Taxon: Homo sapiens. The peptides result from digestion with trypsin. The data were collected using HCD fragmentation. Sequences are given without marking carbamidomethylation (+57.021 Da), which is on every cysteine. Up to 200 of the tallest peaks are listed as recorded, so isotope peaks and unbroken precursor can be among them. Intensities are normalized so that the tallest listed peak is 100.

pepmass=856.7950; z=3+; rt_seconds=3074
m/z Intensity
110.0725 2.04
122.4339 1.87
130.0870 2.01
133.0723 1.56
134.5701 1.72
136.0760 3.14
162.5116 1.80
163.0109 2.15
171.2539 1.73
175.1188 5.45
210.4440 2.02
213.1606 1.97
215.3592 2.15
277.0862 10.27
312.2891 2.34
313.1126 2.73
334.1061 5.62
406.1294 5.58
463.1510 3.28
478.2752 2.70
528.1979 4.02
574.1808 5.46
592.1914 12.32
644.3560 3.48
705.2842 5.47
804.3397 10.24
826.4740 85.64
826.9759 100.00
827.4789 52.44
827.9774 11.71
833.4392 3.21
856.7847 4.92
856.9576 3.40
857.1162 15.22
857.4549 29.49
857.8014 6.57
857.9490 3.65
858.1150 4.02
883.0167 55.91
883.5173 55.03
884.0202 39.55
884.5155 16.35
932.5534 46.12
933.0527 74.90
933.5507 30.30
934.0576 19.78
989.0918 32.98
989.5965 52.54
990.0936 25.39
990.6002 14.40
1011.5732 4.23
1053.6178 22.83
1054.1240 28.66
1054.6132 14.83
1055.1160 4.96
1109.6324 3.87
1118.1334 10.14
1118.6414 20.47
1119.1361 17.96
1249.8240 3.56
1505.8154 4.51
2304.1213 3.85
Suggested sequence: ADM[+15.9949]EELVIPTHVRAQYVALLQR - very likely
Molecular formula: C113H186N32O34S
Precursor mass error: +4.0 ppm
Source protein: Left-right determination factor 1 (LEFTY1, O75610)
Position in protein: 46-67
Labelled peaks: y1 +R (175.1188); y14++ (826.4740); y15++ +I (883.0167); y16++ +V (932.5534); y17++ +L (989.0918); y18++ +E (1053.6178); y19++ +E (1118.1334); b3 +ADM[+15.9949] (334.1061); b4 +E (463.1510); b5 +E (592.1914); b6 +L (705.2842); b7 +V (804.3397); y19-NH3++ (1109.6324); b5-CH4SO (528.1979); b5-H2O (574.1808); internal LV (213.1606); internal M[+15.9949]E (277.0862); internal M[+15.9949]EE (406.1294); H immonium (110.0725); Y immonium (136.0760); y14++ iso1 (826.9759); y14++ iso2 (827.4789); y14++ iso3 (827.9774); y15++ iso1 (883.5173); y15++ iso2 (884.0202); y15++ iso3 (884.5155); y16++ iso1 (933.0527); y16++ iso2 (933.5507); y16++ iso3 (934.0576); y17++ iso1 (989.5965); y17++ iso2 (990.0936); y17++ iso3 (990.6002); y18++ iso1 (1054.1240); y19++ iso1 (1118.6414); y19++ iso2 (1119.1361)